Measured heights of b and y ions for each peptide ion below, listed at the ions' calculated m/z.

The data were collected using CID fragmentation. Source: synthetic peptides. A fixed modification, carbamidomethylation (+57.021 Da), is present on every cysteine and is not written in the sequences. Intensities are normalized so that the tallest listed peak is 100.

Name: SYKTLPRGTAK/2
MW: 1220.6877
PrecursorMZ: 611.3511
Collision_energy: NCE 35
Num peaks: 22
218.150 4 y(2)+
251.103 4 b(2)+
266.664 2 y(5)++
371.732 6 y(7)++
376.219 6 y(4)+
379.198 8 b(3)+
422.256 10 y(8)++
480.245 16 b(4)+
486.303 72 y(9)++
502.780 4 b(9)++
532.320 14 y(5)+
538.298 26 b(10)++
567.835 24 y(10)++
593.329 100 b(5)+
629.373 46 y(6)+
742.457 34 y(7)+
843.505 80 y(8)+
846.483 8 b(7)+
903.505 2 b(8)+
971.600 16 y(9)+
1004.552 4 b(9)+
1075.589 6 b(10)+

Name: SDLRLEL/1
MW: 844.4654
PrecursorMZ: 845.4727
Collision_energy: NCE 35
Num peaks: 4
472.251 1 b(4)+
530.330 4 y(4)+
643.414 100 y(5)+
714.378 4 b(6)+

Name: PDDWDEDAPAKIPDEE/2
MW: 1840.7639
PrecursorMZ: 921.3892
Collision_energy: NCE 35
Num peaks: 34
277.103 2 y(2)+
328.114 5 b(3)+
392.130 5 y(3)+
489.183 90 y(4)+
514.193 6 b(4)+
602.267 21 y(5)+
607.283 2 y(11)++
620.759 2 b(11)++
629.220 23 b(5)+
664.796 2 y(12)++
677.302 7 b(12)++
725.828 6 b(13)++
730.362 22 y(6)+
757.836 3 y(13)++
758.263 18 b(6)+
783.341 38 b(14)++
801.399 7 y(7)+
815.349 6 y(14)++
847.863 61 b(15)++
873.290 47 b(7)+
898.452 71 y(8)+
944.327 32 b(8)+
969.489 41 y(9)+
1041.380 2 b(9)+
1084.516 12 y(10)+
1112.417 11 b(10)+
1213.558 18 y(11)+
1240.512 21 b(11)+
1328.585 10 y(12)+
1353.596 100 b(12)+
1450.649 2 b(13)+
1514.665 5 y(13)+
1565.675 10 b(14)+
1629.692 2 y(14)+